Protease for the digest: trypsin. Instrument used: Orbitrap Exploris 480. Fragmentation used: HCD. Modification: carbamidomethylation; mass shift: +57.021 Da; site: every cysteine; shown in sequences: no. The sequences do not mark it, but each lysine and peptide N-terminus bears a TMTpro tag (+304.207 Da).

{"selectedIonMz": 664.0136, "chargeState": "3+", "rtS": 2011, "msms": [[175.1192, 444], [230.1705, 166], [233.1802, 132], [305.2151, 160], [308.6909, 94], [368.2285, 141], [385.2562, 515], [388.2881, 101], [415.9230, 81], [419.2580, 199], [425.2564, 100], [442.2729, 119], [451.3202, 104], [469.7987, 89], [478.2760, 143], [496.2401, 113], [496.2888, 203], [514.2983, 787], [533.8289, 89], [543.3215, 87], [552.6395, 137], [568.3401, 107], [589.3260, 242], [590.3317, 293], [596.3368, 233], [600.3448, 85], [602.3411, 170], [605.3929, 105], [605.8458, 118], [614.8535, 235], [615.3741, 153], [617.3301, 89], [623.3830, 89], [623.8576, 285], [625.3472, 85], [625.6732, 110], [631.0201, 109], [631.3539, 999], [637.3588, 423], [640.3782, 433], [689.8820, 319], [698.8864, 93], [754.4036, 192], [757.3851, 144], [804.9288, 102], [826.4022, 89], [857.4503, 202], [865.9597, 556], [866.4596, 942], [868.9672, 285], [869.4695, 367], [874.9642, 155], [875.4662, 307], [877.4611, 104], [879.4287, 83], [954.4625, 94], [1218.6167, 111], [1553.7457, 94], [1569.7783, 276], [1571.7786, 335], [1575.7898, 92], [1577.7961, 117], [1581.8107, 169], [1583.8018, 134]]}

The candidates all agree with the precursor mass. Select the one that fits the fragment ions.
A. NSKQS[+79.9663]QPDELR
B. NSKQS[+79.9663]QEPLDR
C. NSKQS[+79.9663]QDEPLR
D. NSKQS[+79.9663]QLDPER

(C)
The counts of b and y ions that match are 7 for A, 7 for B, 9 for C and 7 for D.

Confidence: 0.99
Ion assignments: y1 175.1192 | intact tag 305.2151 | y3-17 368.2285 | y3 385.2562 | b1 419.2580 | b3(2+) 469.7987 | y4-18 496.2888 | y4 514.2983 | b4(2+) 533.8289 | b5-98(2+) 568.3401 | b5(2+) 617.3301 | precursor-98(3+) 631.3539 | b7-98(2+) 689.8820 | b8-98(2+) 754.4036 | y6 757.3851 | y7-98 826.4022 | y8-98 954.4625 | y10 1571.7786